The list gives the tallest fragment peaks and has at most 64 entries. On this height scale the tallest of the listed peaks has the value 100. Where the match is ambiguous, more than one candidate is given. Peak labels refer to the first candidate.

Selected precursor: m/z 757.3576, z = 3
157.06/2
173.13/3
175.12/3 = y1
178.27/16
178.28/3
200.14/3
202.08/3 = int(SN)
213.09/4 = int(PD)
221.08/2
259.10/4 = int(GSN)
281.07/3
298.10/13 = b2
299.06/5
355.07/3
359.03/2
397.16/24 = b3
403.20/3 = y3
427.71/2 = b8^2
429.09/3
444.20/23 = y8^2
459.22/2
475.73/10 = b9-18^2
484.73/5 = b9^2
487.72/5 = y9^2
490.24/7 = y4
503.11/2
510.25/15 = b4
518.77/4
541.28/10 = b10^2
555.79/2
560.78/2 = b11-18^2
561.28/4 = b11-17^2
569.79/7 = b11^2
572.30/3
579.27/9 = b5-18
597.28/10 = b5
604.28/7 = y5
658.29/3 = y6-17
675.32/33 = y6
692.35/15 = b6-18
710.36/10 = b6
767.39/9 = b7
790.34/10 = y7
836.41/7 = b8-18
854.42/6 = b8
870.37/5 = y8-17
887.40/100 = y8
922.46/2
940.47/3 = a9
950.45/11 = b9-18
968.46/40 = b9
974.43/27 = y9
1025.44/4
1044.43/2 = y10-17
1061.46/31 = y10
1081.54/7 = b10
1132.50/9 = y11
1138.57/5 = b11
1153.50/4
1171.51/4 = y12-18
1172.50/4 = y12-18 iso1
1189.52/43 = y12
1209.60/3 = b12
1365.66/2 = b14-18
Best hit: C[+57.0215]HVISIGSNIGASSPDANSNNR
Certainty: very strong, 98%
Modifications: carbamidomethylation on C1; Calculated monoisotopic mass: 2269.0506 Da; Precursor error: +0.2 ppm; Cleavages seen: 19 of 21; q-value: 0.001; Observed mass: 2269.051 Da; Termini: one end was not made by the enzyme; Residues whose order the peaks leave open: C1-H2

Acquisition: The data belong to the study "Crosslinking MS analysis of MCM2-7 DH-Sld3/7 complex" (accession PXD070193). Derived from Saccharomyces cerevisiae. Crosslinking mass spectrometry was used to check the 3D organisation of the phosphorylated MCM2-7 double hexamer bound to Sld3-Sld7, especially the flexible Sld3/7 regions, in support of cryo-EM models. A single BS3-crosslinked preparation was digested and fractionated by size exclusion chromatography, and each fraction was analysed by LC-MS/MS, with some fractions injected twice. Experimental condition: run type: fraction series; material: purified MCM2-7 double hexamer-Sld3/Sld7 protein complex; treatment: BS3 crosslinking; dose: 5 mM BS3; extract: tryptic peptides, size exclusion enriched crosslinked peptides; fraction: SEC fraction 9. The protease here was trypsin. Acquisition was done on Orbitrap Fusion Lumos.